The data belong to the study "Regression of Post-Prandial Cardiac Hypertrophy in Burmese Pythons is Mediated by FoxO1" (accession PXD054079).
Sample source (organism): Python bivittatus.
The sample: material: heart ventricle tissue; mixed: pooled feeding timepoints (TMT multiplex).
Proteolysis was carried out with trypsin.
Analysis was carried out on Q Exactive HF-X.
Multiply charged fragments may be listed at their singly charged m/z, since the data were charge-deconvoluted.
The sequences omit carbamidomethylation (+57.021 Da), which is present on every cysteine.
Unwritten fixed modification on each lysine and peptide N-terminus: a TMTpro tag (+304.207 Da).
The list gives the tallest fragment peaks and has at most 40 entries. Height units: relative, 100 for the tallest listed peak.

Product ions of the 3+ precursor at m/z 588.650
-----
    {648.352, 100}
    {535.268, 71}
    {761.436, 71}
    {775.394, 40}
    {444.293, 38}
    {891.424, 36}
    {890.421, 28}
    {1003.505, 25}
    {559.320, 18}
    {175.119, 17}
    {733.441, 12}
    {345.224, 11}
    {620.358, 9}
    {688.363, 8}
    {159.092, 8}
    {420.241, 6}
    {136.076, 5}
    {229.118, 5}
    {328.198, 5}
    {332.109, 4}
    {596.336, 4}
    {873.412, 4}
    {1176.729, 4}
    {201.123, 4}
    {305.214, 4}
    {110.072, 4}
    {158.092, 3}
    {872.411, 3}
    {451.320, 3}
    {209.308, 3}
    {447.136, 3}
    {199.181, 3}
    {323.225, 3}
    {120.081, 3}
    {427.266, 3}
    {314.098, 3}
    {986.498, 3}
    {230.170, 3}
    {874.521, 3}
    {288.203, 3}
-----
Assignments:
648.35 → b3
535.27 → b2
761.44 → b4
775.39 → y7
444.29 → y4
890.42 → y8
1003.51 → y9
559.32 → y5
175.12 → y1
733.44 → a4
345.22 → y3
620.36 → a3
688.36 → y6
420.24 → b1
229.12 → internal DL
328.20 → y3-NH3
332.11 → internal DSE
201.12 → internal DL-CO
305.21 → whole tag
158.09 → y1-NH3
872.41 → y8-H2O
447.14 → internal DSED
427.27 → y4-NH3
314.10 → internal DSE-H2O
874.52 → b5
288.20 → y2
Match: DDLLIDSEDVGIR
Confidence: 0.99
Not ruled out: none
PTMs: only the fixed ones; Calculated monoisotopic mass: 1762.9273 Da; Protein's organism: Python bivittatus; Neutral mass: 1762.928 Da